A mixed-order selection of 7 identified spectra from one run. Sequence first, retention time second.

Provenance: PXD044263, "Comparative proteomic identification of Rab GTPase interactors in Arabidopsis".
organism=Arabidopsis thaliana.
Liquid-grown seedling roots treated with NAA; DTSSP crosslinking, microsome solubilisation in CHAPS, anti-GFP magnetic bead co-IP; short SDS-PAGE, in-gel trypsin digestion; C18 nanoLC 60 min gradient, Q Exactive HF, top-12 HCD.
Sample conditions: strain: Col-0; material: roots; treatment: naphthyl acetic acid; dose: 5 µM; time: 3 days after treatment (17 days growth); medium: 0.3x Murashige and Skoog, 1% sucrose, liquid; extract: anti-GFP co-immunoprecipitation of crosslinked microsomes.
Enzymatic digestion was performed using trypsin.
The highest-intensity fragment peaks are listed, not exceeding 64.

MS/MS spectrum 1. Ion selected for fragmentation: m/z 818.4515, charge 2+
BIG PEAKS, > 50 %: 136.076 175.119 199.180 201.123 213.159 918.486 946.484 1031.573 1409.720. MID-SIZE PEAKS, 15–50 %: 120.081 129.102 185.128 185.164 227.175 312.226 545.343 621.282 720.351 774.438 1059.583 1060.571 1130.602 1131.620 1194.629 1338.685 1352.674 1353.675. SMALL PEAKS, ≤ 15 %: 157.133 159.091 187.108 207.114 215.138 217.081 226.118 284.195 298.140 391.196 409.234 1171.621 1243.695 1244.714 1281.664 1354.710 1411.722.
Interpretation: LLAGSYLVVVTESER [0.99]
Explained peaks:
m/z 136.08: immonium Y
m/z 157.13: internal LA-CO
m/z 175.12: y1
m/z 185.13: internal LA
m/z 185.16: internal LV-CO
m/z 199.18: a2
m/z 201.12: internal VT
m/z 213.16: internal LV
m/z 217.08: internal ES
m/z 227.18: b2
m/z 312.23: internal LVV
m/z 391.20: y3
m/z 621.28: y5
m/z 720.35: y6
m/z 918.49: y8
m/z 1031.57: y9
m/z 1194.63: y10
m/z 1281.66: y11
m/z 1338.69: y12
m/z 1409.72: y13
RT: 73.7 min

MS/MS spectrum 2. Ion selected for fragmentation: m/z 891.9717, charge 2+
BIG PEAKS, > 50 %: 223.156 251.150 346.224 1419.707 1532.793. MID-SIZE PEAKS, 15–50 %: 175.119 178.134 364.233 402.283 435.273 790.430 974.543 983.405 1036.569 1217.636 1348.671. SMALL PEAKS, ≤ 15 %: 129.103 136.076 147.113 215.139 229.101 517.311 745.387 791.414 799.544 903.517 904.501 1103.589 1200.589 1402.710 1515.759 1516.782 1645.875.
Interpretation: HLLAMNEAIC[Carbamidomethyl]IDKVR [0.99]
Explained peaks:
m/z 175.12: y1
m/z 223.16: a2
m/z 251.15: b2
m/z 346.22: b3-H2O
m/z 364.23: b3
m/z 402.28: y3
m/z 435.27: b4
m/z 517.31: y4
m/z 790.43: y6
m/z 903.52: y7
m/z 974.54: y8
m/z 1103.59: y9
m/z 1217.64: y10
m/z 1348.67: y11
m/z 1419.71: y12
m/z 1515.76: y13-NH3
m/z 1532.79: y13
m/z 1645.88: y14
RT: 55.4 min

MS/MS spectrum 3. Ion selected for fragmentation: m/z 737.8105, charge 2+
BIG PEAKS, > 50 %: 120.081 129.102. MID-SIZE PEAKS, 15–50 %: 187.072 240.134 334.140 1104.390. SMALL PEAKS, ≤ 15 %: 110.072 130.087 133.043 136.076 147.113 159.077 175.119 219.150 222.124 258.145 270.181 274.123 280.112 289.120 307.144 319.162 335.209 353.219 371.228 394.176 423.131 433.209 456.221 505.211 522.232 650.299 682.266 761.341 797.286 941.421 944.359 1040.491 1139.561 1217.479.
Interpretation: EKLC[Carbamidomethyl]FDC[Carbamidomethyl]QSC[Carbamidomethyl]K [0.99]
Explained peaks:
m/z 120.08: immonium F
m/z 129.10: y1-H2O
m/z 130.09: y1-NH3
m/z 133.04: immonium C(cam)
m/z 147.11: y1
m/z 240.13: b2-H2O
m/z 258.15: b2
m/z 274.12: internal LC[Carbamidomethyl]
m/z 307.14: y2
m/z 353.22: b3-H2O
m/z 371.23: b3
m/z 394.18: y3
m/z 423.13: internal C[Carbamidomethyl]FD
m/z 505.21: y4-NH3
m/z 522.23: y4
m/z 682.27: y5
m/z 797.29: y6
m/z 944.36: y7
m/z 1104.39: y8
m/z 1217.48: y9
Probably co-isolated: DAFVVYQGHHGDK [z=2] - b2 187.07, y3 319.16, b3 334.14, b4 433.21, y4 456.22, y6 650.30, y8 941.42, y9 1040.49, y10 1139.56
RT: 33.5 min

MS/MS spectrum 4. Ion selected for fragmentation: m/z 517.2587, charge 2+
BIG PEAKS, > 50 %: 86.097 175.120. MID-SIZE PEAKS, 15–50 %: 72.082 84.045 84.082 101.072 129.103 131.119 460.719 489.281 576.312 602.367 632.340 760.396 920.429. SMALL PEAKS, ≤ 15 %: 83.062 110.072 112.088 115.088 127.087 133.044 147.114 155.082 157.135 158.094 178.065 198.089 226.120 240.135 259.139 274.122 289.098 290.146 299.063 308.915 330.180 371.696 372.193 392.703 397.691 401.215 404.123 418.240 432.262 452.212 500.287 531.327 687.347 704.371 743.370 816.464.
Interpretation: IC[Carbamidomethyl]QDVKDR [0.99]
Explained peaks:
m/z 72.08: immonium V
m/z 84.05: immonium Q-NH3
m/z 84.08: immonium K-NH3
m/z 86.10: immonium L/I
m/z 101.07: immonium Q
m/z 112.09: immonium R-NH3
m/z 133.04: immonium C(cam)
m/z 158.09: y1-NH3
m/z 175.12: y1
m/z 274.12: b2
m/z 289.10: internal C[Carbamidomethyl]Q
m/z 290.15: y2
m/z 371.70: y6-H2O^2
m/z 372.19: y6-NH3^2
m/z 401.22: y3-NH3
m/z 404.12: internal C[Carbamidomethyl]QD
m/z 418.24: y3
m/z 460.72: y7^2
m/z 500.29: y4-NH3
m/z 632.34: y5
m/z 743.37: y6-NH3
m/z 760.40: y6
m/z 920.43: y7
RT: 18.0 min

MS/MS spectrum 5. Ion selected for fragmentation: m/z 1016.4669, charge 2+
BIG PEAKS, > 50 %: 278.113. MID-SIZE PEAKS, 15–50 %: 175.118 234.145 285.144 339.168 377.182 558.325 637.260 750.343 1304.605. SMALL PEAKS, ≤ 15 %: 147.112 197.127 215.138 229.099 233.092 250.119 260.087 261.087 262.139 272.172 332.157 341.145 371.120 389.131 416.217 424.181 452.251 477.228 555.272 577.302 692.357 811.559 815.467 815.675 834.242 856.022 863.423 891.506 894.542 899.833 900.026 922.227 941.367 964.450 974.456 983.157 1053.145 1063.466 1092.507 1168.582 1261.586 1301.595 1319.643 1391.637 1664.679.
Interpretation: YNVYTSPDQTILC[Carbamidomethyl]QDSK [0.99]
Explained peaks:
m/z 147.11: y1
m/z 197.13: internal TI-H2O
m/z 215.14: internal TI
m/z 234.15: y2
m/z 250.12: a2
m/z 261.09: b2-NH3
m/z 278.11: b2
m/z 341.15: internal PDQ
m/z 377.18: b3
m/z 477.23: y4
m/z 555.27: internal PDQTI
m/z 637.26: y5
m/z 750.34: y6
m/z 863.42: y7
m/z 1304.61: y11
m/z 1391.64: y12
RT: 56.9 min

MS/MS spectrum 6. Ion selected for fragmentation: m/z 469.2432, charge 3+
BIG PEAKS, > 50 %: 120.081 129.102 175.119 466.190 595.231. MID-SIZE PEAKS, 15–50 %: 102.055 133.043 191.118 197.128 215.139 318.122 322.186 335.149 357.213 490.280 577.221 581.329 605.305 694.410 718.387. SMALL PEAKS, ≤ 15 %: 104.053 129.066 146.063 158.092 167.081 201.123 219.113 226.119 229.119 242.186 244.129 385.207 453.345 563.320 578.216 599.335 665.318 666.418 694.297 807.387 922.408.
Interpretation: EILKDLVEMC[Carbamidomethyl]R [0.99]
Explained peaks:
m/z 102.06: a1
m/z 104.05: immonium M
m/z 133.04: immonium C(cam)
m/z 158.09: y1-NH3
m/z 175.12: y1
m/z 201.12: internal DL-CO
m/z 215.14: a2
m/z 229.12: internal DL
m/z 242.19: internal LK
m/z 244.13: internal KD
m/z 318.12: y2-NH3
m/z 335.15: y2
m/z 357.21: internal LKD
m/z 466.19: y3
m/z 577.22: y4-H2O
m/z 581.33: b5-H2O
m/z 595.23: y4
m/z 599.34: b5
m/z 694.30: y5
m/z 694.41: b6-H2O
m/z 807.39: y6
m/z 922.41: y7
RT: 60.6 min

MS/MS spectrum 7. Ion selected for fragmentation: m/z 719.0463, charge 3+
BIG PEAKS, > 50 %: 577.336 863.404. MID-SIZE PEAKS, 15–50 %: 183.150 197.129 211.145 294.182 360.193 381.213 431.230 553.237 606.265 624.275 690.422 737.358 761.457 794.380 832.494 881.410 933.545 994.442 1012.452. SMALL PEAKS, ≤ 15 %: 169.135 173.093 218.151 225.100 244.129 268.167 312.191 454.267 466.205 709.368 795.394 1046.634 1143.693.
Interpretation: NVDHSAIGSMPLTAALPVYAK [0.99]
Explained peaks:
m/z 169.14: internal PV-CO
m/z 173.09: internal TA
m/z 183.15: internal PL-CO
m/z 197.13: internal PV
m/z 211.15: internal PL
m/z 218.15: y2
m/z 225.10: internal HS
m/z 244.13: internal TAA
m/z 294.18: internal PLT-H2O
m/z 312.19: internal PLT
m/z 360.19: internal PVY
m/z 381.21: y3
m/z 431.23: internal PVYA
m/z 454.27: internal PLTAA
m/z 466.21: b4
m/z 553.24: b5
m/z 577.34: y5
m/z 606.27: b6-H2O
m/z 624.28: b6
m/z 690.42: y6
m/z 709.37: a7
m/z 737.36: b7
m/z 761.46: y7
m/z 794.38: b8
m/z 832.49: y8
m/z 863.40: b9-H2O
m/z 881.41: b9
m/z 933.55: y9
m/z 994.44: b10-H2O
m/z 1012.45: b10
m/z 1046.63: y10
RT: 71.8 min